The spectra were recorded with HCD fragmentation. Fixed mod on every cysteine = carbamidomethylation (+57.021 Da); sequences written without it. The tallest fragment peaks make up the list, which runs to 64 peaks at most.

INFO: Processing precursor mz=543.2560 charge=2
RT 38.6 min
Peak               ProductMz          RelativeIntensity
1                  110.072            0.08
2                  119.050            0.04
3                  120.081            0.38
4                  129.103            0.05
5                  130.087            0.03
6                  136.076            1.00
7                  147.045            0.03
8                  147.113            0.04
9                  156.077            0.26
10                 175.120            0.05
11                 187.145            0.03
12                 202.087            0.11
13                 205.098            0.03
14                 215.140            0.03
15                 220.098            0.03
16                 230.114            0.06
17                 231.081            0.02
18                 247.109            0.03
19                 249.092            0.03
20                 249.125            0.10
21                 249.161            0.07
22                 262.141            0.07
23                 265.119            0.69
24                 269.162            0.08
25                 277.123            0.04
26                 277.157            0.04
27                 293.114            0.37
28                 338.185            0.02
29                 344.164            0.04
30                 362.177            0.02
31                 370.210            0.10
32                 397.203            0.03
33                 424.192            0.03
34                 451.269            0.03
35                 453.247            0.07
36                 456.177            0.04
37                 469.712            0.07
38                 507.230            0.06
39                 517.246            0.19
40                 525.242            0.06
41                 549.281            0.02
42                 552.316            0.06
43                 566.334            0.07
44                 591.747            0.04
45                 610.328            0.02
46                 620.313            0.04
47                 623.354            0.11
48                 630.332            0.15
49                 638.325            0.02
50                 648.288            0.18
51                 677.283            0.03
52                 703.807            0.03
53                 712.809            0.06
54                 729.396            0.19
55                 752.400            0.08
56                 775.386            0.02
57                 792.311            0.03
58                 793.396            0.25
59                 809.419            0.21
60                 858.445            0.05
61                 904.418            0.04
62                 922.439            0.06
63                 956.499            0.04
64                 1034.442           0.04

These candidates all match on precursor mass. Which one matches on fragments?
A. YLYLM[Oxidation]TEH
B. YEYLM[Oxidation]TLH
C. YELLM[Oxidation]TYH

Answer: B
b and y ions that find a matching peak: 3 for A, 10 for B and 5 for C.

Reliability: very high, 99%
Interpreted peaks: {"y1": 156.077, "y2": 269.162, "y3": 370.210, "y4": 517.246, "y5": 630.332, "y6": 793.396, "y6++": 397.203, "y7": 922.439, "b2": 293.114, "b3": 456.177, "y4-CH4SO": 453.247, "y5-CH4SO": 566.334, "y6-CH4SO": 729.396, "y6-H2O": 775.386, "y7-CH4SO": 858.445, "a2": 265.119, "int TL-CO": 187.145, "int TL": 215.140, "int M[Oxidation]T-H2O": 231.081, "int M[Oxidation]T": 249.092, "int YL-CO": 249.161, "int YL": 277.157, "int LM[Oxidation]T-H2O": 344.164, "int LM[Oxidation]T": 362.177, "int YLM[Oxidation]": 424.192, "int YLM[Oxidation]T": 525.242, "imm. H": 110.072, "imm. Y": 136.076}